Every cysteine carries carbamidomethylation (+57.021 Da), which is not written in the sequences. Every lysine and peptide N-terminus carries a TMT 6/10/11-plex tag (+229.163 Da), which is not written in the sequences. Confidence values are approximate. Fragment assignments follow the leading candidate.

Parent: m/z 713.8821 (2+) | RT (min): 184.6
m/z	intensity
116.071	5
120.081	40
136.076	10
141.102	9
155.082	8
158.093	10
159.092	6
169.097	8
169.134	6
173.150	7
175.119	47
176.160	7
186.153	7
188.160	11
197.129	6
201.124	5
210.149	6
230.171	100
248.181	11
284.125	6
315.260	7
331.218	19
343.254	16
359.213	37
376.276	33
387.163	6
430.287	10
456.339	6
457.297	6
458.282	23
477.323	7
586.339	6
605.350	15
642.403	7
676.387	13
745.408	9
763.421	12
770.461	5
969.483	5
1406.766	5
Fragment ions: 175.119 y1 +R; 969.483 y8; 359.213 b1 +E; 458.282 b2 +V; 605.350 b3 +F; 676.387 b4 +A; 763.421 b5 +S; 158.093 y1-17; 387.163 y3-17; 745.408 b5-18; 331.218 a1; 430.287 a2; 201.124 int. SL; 120.081 imm(F); 230.171 whole tag
Assignment: EVFASLFNDR (99%)
Mods: only the fixed ones | Chemical formula: C62[13C]4H100N15[15N]O19 | Cleavages seen: 6 of 9 | Precursor neutral mass: 1425.750 Da | Residues whose order the peaks leave open: L6-D9

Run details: Proteins were subjected to digestion with trypsin. The spectra come from Q Exactive HF, and fragmentation was by HCD.